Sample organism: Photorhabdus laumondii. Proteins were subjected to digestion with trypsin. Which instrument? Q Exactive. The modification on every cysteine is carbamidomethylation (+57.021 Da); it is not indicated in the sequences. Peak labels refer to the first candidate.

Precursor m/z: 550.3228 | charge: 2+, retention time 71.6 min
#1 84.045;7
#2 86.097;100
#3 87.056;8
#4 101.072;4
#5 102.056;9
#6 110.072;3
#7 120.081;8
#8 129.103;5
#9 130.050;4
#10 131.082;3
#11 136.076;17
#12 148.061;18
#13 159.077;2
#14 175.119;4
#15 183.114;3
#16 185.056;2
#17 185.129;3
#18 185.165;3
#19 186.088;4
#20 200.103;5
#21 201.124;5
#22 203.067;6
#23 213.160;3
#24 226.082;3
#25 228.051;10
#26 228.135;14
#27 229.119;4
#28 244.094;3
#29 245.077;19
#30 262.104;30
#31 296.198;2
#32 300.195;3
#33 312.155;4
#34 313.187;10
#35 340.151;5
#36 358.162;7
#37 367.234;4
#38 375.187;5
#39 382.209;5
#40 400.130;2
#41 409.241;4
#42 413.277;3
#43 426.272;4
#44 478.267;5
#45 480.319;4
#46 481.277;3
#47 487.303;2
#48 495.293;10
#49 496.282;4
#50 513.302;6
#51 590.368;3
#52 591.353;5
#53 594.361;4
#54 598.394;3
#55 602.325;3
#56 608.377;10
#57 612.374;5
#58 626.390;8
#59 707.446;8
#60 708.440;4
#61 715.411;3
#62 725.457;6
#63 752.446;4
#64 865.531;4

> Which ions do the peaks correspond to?
148.061 y1 +E, 262.104 y2 +N, 375.187 y3 +L, 200.103 b2 +QA, 313.187 b3 +L, 426.272 b4 +L, 513.302 b5 +S, 626.390 b6 +L, 725.457 b7 +V, 130.050 y1-H2O, 244.094 y2-H2O, 245.077 y2-NH3, 358.162 y3-NH3, 409.241 b4-NH3, 495.293 b5-H2O, 496.282 b5-NH3, 608.377 b6-H2O, 707.446 b7-H2O, 101.072 a1, 598.394 a6, 183.114 int. LS-H2O, 185.129 int. AL, 185.165 int. LV-CO, 201.124 int. LS, 213.160 int. LV, 228.135 int. LN, 300.195 int. SLV, 413.277 int. LSLV, 84.045 immonium E-H2O, 86.097 immonium L/I, 87.056 immonium N, 102.056 immonium E, 708.440 b7-H2O 13C

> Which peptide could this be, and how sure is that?
QALLSLVLNE
Assignment confidence: very high, 99%
Alternative assignments: -

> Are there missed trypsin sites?
Missed sites: 0.